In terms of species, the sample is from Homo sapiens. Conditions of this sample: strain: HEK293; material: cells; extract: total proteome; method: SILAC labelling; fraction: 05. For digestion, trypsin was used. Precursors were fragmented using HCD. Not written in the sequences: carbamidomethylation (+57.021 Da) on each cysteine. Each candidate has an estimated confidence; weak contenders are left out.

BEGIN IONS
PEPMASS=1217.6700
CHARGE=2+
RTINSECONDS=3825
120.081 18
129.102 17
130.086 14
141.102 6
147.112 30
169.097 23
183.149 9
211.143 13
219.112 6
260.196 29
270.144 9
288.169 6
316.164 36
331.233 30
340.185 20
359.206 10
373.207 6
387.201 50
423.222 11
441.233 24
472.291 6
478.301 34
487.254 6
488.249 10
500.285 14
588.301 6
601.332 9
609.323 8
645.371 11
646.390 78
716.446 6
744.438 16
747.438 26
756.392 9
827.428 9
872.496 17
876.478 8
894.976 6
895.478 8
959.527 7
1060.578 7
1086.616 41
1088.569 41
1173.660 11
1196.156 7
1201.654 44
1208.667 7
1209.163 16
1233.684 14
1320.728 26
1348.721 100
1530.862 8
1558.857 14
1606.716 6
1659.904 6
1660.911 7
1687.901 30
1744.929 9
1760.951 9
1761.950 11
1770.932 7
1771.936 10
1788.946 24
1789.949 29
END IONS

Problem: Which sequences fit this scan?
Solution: {"VRELFVQSEIFPLETPAFAIK": "near certain"}

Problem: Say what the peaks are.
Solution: {"120.081": "immonium F", "129.102": "y1-H2O", "130.086": "y1-NH3", "141.102": "internal-PA-CO", "147.112": "y1", "169.097": "internal-PA", "183.149": "internal-PL-CO", "211.143": "internal-PL", "219.112": "internal-AF", "260.196": "y2", "270.144": "internal-TPA", "316.164": "internal-PAF", "331.233": "y3", "340.185": "internal-PLE", "387.201": "internal-PAFA", "441.233": "internal-PLET", "478.301": "y4", "487.254": "internal-EIFP", "500.285": "internal-PAFAI", "601.332": "b10 2+", "609.323": "internal-PLETPA", "645.371": "b5", "646.390": "y6", "716.446": "a6", "744.438": "b6", "747.438": "y7", "872.496": "b7", "876.478": "y8", "894.976": "b15 2+", "895.478": "b15 2+ M+1", "959.527": "b8", "1060.578": "a9", "1086.616": "y10", "1088.569": "b9", "1173.660": "a10", "1201.654": "b10", "1208.667": "precursor-H2O 2+", "1209.163": "precursor-NH3 2+", "1233.684": "y11", "1320.728": "a11", "1348.721": "b11", "1530.862": "a13", "1558.857": "b13", "1659.904": "a14", "1660.911": "a14 M+1", "1687.901": "b14", "1760.951": "a15", "1761.950": "a15 M+1", "1770.932": "b15-H2O", "1771.936": "b15-NH3", "1788.946": "b15", "1789.949": "b15 M+1"}

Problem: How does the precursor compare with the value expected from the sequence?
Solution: Theoretical m/z 1217.6727; mass error -2.2 ppm.

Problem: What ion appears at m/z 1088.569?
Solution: m/z 1088.569, ion b9, the first 9 residues (VRELFVQSE), charge 1+.

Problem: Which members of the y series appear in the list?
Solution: y1, y2, y3, y4, y6, y7, y8, y10 and y11.